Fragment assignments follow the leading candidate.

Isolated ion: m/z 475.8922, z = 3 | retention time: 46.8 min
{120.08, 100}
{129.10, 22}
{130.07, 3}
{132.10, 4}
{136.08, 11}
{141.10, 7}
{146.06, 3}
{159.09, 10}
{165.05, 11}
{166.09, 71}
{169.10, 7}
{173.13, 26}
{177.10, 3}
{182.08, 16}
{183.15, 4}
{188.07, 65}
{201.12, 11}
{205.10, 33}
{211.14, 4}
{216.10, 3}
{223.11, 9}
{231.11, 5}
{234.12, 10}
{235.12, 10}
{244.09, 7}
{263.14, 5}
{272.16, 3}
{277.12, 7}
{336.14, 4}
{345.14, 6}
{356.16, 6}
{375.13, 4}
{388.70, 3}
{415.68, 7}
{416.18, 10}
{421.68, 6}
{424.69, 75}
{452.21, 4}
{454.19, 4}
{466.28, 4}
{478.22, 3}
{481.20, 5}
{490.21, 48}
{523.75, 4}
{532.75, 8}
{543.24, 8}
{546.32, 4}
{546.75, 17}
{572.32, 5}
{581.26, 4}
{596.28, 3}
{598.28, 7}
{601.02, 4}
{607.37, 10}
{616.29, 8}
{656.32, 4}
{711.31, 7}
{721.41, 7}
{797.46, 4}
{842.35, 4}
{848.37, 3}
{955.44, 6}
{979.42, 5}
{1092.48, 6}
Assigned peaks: 166.09 = y_1 | 235.12 = b_2 | 596.28 = b_5 | 848.37 = b_7 | 424.69 = b_7++ | 979.42 = b_8 | 490.21 = b_8++ | 1092.48 = b_9 | 546.75 = b_9++ | 415.68 = b_7-H2O++ | 481.20 = b_8-H2O++ | 141.10 = int PA-CO | 169.10 = int PA | 183.15 = int LP-CO | 211.14 = int LP | 711.31 = int PPTYHD | 120.08 = Imm-F | 136.08 = Imm-Y
Proposed sequence: HPPTYHDMLPAF
Match probability: 99%
Mods: none; Molecular formula: C67H92N16O17S; Error: +0.0 ppm; Matched intensity: 49%; Bond coverage: 6 of 11; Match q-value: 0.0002; Order not shown by the fragments: H1-P2, P3-Y5, H6-D7, P10-A11

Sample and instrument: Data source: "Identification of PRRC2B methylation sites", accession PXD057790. Taxon: Homo sapiens. Proteins were proteolysed with chymotrypsin. Instrument = Q Exactive; fragmentation = HCD.